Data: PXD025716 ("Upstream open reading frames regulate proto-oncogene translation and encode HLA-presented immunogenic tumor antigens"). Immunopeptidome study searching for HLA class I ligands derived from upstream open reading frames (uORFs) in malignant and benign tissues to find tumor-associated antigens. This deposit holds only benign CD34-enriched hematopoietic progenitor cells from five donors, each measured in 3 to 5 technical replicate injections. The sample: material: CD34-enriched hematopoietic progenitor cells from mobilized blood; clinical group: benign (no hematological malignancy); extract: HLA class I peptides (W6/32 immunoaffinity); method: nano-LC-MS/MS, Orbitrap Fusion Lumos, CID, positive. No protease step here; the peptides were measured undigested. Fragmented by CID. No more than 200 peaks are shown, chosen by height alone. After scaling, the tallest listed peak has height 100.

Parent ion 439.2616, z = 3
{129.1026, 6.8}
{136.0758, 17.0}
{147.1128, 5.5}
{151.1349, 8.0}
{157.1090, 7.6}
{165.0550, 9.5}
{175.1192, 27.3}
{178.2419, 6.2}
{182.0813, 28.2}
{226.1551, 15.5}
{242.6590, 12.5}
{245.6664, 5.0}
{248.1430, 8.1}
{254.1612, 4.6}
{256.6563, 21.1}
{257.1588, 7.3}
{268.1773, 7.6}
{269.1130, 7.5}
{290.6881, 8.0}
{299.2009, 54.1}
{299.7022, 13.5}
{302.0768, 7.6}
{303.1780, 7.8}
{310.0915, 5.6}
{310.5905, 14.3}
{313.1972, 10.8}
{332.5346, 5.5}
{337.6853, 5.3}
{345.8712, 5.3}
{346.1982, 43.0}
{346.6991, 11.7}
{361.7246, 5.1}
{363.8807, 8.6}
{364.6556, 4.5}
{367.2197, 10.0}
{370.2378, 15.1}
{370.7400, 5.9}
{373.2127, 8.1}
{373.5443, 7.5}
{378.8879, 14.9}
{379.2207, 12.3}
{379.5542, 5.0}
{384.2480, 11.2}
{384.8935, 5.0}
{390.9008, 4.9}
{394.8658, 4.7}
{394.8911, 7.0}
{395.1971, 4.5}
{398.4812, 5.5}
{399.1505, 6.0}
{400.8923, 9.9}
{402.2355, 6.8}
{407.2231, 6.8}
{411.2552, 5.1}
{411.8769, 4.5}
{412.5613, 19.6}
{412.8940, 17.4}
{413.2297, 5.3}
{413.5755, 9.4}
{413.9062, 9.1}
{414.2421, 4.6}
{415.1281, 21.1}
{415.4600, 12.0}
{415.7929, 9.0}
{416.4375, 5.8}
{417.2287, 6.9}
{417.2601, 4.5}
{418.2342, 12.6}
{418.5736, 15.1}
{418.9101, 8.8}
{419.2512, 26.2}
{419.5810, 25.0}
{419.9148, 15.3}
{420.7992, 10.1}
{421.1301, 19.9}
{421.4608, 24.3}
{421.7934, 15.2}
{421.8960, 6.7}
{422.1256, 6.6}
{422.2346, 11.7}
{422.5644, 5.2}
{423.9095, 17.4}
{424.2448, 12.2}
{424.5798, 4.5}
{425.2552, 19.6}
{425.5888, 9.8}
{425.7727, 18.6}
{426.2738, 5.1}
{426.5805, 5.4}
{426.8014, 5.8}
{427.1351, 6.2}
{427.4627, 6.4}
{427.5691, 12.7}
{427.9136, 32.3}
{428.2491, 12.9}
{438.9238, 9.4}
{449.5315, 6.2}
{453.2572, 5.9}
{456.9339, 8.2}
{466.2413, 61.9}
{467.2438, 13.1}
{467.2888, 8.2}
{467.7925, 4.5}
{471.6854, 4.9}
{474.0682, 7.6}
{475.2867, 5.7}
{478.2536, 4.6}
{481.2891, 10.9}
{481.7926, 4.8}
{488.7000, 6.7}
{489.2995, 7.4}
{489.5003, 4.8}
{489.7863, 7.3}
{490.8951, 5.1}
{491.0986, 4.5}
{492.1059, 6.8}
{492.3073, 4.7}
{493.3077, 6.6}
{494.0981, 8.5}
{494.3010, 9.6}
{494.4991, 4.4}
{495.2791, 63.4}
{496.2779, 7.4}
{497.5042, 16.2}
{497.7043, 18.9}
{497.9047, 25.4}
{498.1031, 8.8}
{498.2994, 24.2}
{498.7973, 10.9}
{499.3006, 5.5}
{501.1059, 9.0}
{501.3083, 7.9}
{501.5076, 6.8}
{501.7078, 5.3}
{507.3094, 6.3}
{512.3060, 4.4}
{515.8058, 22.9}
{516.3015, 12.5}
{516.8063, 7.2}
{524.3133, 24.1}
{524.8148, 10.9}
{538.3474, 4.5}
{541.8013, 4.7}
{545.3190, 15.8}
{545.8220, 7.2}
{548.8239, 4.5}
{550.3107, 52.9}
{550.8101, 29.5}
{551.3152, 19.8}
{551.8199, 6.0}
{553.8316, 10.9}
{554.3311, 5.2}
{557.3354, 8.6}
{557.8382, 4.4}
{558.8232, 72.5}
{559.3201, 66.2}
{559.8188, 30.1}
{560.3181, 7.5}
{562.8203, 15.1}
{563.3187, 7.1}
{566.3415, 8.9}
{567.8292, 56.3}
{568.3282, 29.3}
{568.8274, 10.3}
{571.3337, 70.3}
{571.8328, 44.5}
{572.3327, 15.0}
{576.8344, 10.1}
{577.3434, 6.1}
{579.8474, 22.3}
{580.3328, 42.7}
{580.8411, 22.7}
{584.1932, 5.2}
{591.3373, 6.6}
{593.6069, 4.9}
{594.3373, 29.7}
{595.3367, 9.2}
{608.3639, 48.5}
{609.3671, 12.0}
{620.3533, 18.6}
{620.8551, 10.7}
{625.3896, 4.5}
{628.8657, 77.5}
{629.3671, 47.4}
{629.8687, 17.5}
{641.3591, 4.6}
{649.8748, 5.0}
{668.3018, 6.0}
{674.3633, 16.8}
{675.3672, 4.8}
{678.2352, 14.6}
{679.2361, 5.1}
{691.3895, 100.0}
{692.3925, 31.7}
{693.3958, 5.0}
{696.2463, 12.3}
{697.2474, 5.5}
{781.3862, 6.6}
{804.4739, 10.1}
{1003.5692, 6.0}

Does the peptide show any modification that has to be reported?
The answer is no.

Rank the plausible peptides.
RRAQLPKYQR - confident

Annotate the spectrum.
691.3895 (y5), 571.3337 (b9++), 495.2791 (b4-NH3), 466.2413 (y3), 608.3639 (b5-NH3), 571.8328 (b9++ M+1), 346.1982 (y5++), 692.3925 (y5 M+1), 594.3373 (y4), 175.1192 (y1), 498.2994 (b8-H2O++), 256.6563 (b4++), 425.7727 (b7++), 136.0758 (imm Y), 674.3633 (y5-NH3), 562.8203 (b9-NH3++), 572.3327 (b9++ M+2), 467.2438 (y3 M+1), 609.3671 (b5-NH3 M+1), 346.6991 (y5++ M+1), 384.2480 (b3), 498.7973 (b8-H2O++ M+1), 313.1972 (b5++), 804.4739 (y6), 367.2197 (b3-NH3), 595.3367 (y4 M+1), 248.1430 (b4-NH3++), 303.1780 (y2), 157.1090 (b2++), 496.2779 (b4-NH3 M+1), 257.1588 (b4++ M+1), 563.3187 (b9-NH3++ M+1), 507.3094 (b8++), 1003.5692 (y8), 499.3006 (b8-H2O++ M+2), 337.6853 (y5-NH3++), 426.2738 (b7++ M+1), 361.7246 (b6++), 693.3958 (y5 M+2), 675.3672 (y5-NH3 M+1), 417.2601 (b7-NH3++), 625.3896 (b5), 512.3060 (b4)

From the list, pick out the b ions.
b2, b3, b4, b5, b6, b7, b8 and b9.

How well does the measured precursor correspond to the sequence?
The calculated m/z is 439.2617, so the error is -0.2 ppm.

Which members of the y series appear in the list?
y1, y2, y3, y4, y5, y6 and y8.